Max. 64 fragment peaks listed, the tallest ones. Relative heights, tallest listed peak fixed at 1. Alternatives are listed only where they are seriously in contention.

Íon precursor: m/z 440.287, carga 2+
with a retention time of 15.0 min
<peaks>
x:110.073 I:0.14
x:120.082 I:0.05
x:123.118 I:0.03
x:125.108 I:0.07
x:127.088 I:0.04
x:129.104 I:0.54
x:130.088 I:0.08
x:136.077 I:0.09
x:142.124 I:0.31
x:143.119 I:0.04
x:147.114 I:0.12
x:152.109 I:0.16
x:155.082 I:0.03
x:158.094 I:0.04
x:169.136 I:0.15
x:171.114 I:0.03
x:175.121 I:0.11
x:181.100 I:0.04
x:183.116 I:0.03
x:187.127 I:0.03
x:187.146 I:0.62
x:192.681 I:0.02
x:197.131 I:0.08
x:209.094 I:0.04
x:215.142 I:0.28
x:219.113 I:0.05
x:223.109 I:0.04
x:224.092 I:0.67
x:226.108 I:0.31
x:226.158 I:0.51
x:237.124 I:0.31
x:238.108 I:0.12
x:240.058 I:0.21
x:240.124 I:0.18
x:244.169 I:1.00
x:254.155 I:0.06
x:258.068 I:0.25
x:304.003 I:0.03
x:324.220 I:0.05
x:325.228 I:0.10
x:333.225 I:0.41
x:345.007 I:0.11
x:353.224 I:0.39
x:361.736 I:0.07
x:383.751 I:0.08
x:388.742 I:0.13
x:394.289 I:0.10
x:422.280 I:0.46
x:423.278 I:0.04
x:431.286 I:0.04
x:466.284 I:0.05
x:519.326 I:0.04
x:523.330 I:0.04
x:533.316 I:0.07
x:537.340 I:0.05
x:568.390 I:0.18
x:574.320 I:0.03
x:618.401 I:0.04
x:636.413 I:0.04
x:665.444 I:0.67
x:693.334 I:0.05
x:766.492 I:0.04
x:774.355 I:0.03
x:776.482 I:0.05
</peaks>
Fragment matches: 147.114 -> y1 +K, 244.169 -> y2 +P, 568.390 -> y5 +KPV, 665.444 -> y6 +P, 333.225 -> y6²⁺, 766.492 -> y7 +T, 383.751 -> y7²⁺, 215.142 -> b2 +LT, 636.413 -> b6, 129.104 -> y1-H2O, 130.088 -> y1-NH3, 226.158 -> y2-H2O, 325.228 -> y3-H2O, 197.131 -> b2-H2O, 422.280 -> b4-H2O, 618.401 -> b6-H2O, 187.146 -> a2, 431.286 -> parent-H2O²⁺
Peptide call: LTPKPVPK
Certainty: near certain, 99%
PTMs: none
Explained intensity: 51%
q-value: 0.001
Source protein: transketolase (Tkt, Q9VHN7)
Protein positions: 286-293
Protein's organism: Drosophila melanogaster
Neutral mass: 878.559 Da
Order not fixed by the main ion series: K4-V6

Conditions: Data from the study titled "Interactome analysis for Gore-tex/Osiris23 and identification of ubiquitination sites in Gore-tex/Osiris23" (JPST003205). Species: Drosophila melanogaster. The protease used was trypsin.